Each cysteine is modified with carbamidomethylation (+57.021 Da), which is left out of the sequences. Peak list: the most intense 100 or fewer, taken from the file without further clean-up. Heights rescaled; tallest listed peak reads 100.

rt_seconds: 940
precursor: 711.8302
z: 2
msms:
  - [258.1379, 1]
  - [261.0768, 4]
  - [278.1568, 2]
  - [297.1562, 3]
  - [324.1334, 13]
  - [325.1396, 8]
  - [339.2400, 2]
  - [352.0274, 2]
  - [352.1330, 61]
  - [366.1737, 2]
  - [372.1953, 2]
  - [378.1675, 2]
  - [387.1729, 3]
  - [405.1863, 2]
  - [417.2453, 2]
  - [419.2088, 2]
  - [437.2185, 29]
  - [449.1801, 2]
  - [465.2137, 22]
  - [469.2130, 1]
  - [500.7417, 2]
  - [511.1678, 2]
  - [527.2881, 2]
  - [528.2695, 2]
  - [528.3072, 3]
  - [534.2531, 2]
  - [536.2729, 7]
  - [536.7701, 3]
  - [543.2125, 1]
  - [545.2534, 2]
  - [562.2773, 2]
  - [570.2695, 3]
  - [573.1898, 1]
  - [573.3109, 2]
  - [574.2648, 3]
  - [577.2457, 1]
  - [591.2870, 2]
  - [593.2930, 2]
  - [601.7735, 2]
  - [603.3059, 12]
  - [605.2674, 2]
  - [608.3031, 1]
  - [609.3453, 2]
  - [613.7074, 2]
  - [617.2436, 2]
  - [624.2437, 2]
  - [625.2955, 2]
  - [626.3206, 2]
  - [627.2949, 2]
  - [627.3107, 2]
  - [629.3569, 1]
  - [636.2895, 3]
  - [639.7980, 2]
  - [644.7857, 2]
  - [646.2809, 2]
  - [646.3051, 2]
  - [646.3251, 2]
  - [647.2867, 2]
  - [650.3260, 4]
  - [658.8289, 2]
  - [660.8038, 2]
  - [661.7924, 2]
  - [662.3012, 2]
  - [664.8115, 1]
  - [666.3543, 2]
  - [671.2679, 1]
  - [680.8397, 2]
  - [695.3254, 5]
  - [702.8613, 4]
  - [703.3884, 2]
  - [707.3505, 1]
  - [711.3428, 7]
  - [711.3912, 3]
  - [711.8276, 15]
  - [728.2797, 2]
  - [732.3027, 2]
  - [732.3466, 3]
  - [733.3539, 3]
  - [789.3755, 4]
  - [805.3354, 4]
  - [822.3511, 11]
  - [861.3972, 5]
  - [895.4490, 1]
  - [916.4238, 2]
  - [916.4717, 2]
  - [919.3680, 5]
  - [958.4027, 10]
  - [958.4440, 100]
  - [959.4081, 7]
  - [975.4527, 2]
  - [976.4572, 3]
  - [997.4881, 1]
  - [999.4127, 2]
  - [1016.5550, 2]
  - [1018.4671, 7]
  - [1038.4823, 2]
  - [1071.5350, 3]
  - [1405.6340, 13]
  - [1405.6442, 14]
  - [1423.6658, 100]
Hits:
1. MGYIPEEGEELR [very high, 99%]
Modifications: none; Calculated mass: 1421.6497 Da; Mass error: -2.7 ppm; Bond coverage: 7 of 11; Measured neutral mass: 1421.646 Da
Peaks accounted for: {"324.1334": "a3", "352.1330": "b3", "417.2453": "y3", "437.2185": "a4", "465.2137": "b4", "528.2695": "y4-H2O", "536.2729": "y9 2+", "536.7701": "y9 2+ isotope", "562.2773": "b5", "603.3059": "y5", "646.3051": "y11 2+", "711.8276": "precursor 2+", "732.3466": "y6", "733.3539": "y6 isotope", "861.3972": "y7", "958.4440": "y8", "1071.5350": "y9"}

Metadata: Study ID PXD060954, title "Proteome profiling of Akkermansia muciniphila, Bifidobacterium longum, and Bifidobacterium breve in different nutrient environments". The biological source of the sample is Akkermansia muciniphila ATCC BAA-835. Conditions of this sample: strain: ATCC BAA-835; treatment: monoculture; medium: BHI base medium; material: cell pellet; time: 24 h. Proteolysis: trypsin. Instrument: timsTOF Pro.